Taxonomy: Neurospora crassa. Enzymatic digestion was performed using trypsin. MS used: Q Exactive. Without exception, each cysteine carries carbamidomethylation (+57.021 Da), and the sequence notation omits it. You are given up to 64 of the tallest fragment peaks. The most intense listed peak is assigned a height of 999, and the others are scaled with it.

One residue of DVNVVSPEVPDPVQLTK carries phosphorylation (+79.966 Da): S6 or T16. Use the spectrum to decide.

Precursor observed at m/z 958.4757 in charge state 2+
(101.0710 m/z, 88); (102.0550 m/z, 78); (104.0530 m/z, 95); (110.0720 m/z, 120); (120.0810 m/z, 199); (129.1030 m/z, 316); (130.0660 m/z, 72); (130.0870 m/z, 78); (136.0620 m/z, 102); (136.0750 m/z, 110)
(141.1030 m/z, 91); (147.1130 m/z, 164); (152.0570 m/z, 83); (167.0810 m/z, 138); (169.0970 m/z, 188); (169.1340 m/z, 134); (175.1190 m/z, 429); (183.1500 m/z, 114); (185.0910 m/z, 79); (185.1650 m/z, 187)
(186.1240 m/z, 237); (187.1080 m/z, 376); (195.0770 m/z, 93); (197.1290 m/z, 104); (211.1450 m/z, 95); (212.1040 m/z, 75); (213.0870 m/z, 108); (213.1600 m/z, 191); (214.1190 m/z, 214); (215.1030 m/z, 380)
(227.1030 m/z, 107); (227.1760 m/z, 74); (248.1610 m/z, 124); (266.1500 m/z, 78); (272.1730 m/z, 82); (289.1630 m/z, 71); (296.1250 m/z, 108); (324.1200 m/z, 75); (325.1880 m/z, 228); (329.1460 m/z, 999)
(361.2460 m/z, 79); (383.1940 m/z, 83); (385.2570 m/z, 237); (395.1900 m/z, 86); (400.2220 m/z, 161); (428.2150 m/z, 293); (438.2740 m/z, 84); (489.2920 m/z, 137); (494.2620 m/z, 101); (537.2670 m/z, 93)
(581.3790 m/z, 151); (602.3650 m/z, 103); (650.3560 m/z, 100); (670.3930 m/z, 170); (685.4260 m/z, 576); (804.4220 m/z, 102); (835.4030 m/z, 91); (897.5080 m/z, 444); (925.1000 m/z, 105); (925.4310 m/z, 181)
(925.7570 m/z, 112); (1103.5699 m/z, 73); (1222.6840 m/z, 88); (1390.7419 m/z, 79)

Answer: S6 (DVNVVS(ph)PEVPDPVQLTK). The modification must be on S6, not on T16, to fit y2 at 248.1610, y6 at 685.4260 and y8 at 897.5080.

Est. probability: 0.99
Peak assignments: imm. Q = 101.0710, imm. E = 102.0550, y1-H2O = 129.1030, y1-NH3 = 130.0870, y1 = 147.1130, a2 = 187.1080, b2 = 215.1030, y2 = 248.1610, PVQ internal = 325.1880, b3 = 329.1460, y3 = 361.2460, a4 = 400.2220, b4 = 428.2150, PVQL internal = 438.2740, PDPVQ internal = 537.2670, PDPVQL internal = 650.3560, y6 = 685.4260, y8 = 897.5080